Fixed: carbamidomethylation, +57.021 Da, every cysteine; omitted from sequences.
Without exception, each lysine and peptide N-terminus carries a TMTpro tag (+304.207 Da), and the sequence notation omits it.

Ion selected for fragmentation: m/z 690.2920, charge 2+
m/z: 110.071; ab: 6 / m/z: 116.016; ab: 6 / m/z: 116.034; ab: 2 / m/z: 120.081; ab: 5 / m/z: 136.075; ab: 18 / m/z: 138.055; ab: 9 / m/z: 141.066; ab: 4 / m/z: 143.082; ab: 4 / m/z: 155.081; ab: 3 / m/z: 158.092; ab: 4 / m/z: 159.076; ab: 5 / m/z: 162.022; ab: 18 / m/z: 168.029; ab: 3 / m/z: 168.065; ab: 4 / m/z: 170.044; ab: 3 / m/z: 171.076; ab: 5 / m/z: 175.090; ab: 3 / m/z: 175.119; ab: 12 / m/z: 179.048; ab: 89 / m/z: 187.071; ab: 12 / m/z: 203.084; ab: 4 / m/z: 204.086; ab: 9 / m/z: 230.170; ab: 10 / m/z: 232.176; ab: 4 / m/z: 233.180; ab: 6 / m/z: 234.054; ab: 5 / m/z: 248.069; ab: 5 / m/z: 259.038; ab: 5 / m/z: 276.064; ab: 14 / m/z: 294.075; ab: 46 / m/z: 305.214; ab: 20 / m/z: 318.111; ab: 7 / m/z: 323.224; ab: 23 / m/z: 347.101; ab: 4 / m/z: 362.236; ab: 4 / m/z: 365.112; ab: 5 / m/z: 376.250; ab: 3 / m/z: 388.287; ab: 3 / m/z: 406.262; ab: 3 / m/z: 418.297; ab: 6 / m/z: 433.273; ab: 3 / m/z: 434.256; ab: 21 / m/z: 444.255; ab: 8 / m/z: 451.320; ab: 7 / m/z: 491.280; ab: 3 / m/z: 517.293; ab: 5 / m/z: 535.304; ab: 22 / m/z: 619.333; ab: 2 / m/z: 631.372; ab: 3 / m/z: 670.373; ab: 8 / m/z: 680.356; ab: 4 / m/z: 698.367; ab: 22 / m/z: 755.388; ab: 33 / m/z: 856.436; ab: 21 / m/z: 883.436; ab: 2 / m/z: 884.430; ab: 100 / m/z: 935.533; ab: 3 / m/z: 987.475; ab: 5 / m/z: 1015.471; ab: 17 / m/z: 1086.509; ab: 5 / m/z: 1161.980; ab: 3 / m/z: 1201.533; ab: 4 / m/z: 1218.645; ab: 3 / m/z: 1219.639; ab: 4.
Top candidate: ETYGEMADC
Confidence: 99%
Alternative assignments: none in contention
Modified residues: only the fixed ones
Molecular formula: C50[13C]7H87N11[15N]2O22S2
Calculated monoisotopic mass: 1378.5706 Da
Precursor mass error: -0.8 ppm
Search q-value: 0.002
Protein match: Albumin (ALB, P02768)
Protein positions: 106-114
Species: Homo sapiens
Observed mass: 1378.569 Da
Cleavage: one end was not made by the enzyme
Matched peaks: 136.075 -> imm(Y); 159.076 -> internal GE-CO; 175.090 -> internal MA-CO; 179.048 -> y1; 187.071 -> internal GE; 203.084 -> internal MA; 276.064 -> y2-H2O; 294.075 -> y2; 305.214 -> tag ion; 318.111 -> internal GEM; 347.101 -> y3-H2O; 365.112 -> y3; 406.262 -> a1; 434.256 -> b1; 517.293 -> b2-H2O; 535.304 -> b2; 670.373 -> a3; 680.356 -> b3-H2O; 698.367 -> b3; 755.388 -> b4; 856.436 -> a5; 884.430 -> b5; 987.475 -> a6; 1015.471 -> b6; 1086.509 -> b7; 1201.533 -> b8

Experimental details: Source species: Homo sapiens. The digest was prepared with trypsin. Note that the data were acquired on Orbitrap Exploris 480 with HCD fragmentation.